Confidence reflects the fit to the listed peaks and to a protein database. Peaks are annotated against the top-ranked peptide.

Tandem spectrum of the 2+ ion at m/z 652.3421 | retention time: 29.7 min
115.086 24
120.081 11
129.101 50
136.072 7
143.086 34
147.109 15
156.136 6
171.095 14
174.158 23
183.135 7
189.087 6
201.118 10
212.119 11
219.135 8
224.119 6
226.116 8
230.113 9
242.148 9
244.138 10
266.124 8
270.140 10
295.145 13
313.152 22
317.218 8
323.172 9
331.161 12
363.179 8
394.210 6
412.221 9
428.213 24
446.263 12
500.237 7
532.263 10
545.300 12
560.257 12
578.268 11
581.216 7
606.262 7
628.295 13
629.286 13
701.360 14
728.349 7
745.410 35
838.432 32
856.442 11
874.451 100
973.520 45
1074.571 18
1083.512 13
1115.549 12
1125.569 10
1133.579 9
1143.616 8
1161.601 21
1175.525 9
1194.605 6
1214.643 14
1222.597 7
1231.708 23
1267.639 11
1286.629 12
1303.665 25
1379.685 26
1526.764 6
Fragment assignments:
y3	317.218
y4	446.263
y7	745.410
y8	874.451
y9	973.520
y10	1074.571
y11	1161.601
b3	230.113
b4	331.161
y1-H2O	129.101
y8-H2O	856.442
b4-H2O	313.152
b5-H2O	412.221
a2	115.086
precursor	1303.665
Proposed sequence: AASTVEEAVEAVK, probability 80% / AASTVDEALEAVK, probability 15%
The fragments do not clearly separate these candidates.
Measured neutral mass: 1302.670 Da

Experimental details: The proteins were cleaved with trypsin.